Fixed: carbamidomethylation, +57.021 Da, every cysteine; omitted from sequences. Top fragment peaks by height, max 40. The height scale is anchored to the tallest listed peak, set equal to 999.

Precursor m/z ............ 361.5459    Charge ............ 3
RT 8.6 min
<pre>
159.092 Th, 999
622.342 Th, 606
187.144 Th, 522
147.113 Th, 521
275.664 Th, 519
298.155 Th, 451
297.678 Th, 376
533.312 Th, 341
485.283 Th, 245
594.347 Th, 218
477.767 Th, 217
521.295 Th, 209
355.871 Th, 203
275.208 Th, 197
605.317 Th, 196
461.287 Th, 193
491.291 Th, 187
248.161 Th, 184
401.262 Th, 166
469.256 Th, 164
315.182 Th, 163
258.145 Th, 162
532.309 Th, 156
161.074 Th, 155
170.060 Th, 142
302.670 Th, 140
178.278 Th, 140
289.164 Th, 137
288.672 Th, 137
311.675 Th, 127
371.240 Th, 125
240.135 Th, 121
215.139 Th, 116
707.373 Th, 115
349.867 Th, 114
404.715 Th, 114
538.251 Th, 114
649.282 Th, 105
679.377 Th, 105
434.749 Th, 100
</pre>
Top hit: TLRNHWKK - very high
Elemental formula: C49H79N17O11 | Error: +1.3 ppm | Matched intensity: 56% | Precursor neutral mass: 1081.616 Da | Order taken from the database: none
Identified fragments: 159.092 [W immonium] | 622.342 [b5] | 187.144 [a2] | 147.113 [y1] | 485.283 [b4] | 594.347 [a5] | 521.295 [int(LRNH)] | 355.871 [parent-NH3³⁺] | 275.208 [y2] | 605.317 [b5-NH3] | 461.287 [y3] | 491.291 [y7²⁺] | 315.182 [int(WK)] | 302.670 [b5-H2O²⁺] | 311.675 [b5²⁺] | 371.240 [b3] | 215.139 [b2] | 404.715 [b6²⁺] | 434.749 [y6²⁺]

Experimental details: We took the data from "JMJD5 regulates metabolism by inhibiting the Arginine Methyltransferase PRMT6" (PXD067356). Organisms in this study: Homo sapiens and Mus musculus. Recorded for this sample: genotype: JMJD5 catalytically dead mutant. Proteins were digested with trypsin. The instrument in this experiment was Orbitrap Fusion Lumos; ions were fragmented by HCD.